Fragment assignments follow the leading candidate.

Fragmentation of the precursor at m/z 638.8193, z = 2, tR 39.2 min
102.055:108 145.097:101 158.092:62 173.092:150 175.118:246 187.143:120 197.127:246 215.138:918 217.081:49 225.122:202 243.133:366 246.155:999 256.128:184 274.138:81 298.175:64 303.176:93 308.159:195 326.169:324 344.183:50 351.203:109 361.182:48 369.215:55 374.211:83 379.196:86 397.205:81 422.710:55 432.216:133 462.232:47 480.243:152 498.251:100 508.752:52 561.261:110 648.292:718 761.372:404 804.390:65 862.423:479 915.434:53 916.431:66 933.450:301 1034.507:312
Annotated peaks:
175.118	y1 +R
246.155	y2 +A
361.182	y3 +D
432.216	y4 +A
561.261	y5 +E
648.292	y6 +S
761.372	y7 +I
862.423	y8 +T
933.450	y9 +A
1034.507	y10 +T
243.133	b2 +EL
344.183	b3 +T
158.092	y1-17
422.710	y8-18^2+
916.431	y9-17
508.752	y10-18^2+
225.122	b2-18
326.169	b3-18
397.205	b4-18
498.251	b5-18
102.055	a1
215.138	a2
145.097	int. TA-28
173.092	int. TA
217.081	int. SE
256.128	int. TAT-18
274.138	int. TAT
Rank 1: ELTATISEADAR
Assignment confidence: 99%
Also possible: -
PTMs: none
Chemical formula: C52H89N15O22
Bonds covered: 10 of 11
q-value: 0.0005
From protein: Uncharacterized protein (NITMOv2_4828, A0A0K2GJT0)
Protein positions: 355-366
Organism: Nitrospira moscoviensis
Measured neutral mass: 1275.624 Da
Order taken from the database: E1-L2

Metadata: The sample was prepared from Nitrospira moscoviensis. Sample conditions: run type: fraction series; strain: M-1; genome: NZ_CP011801.1; material: cells; medium: NOB mineral salts medium with nitrite; setting: membrane bioreactor, steady state; extract: soluble protein fraction, high pH reversed-phase fractionated; fraction: high pH fraction 1. Digestion protease: trypsin. Instrument of acquisition: Q Exactive.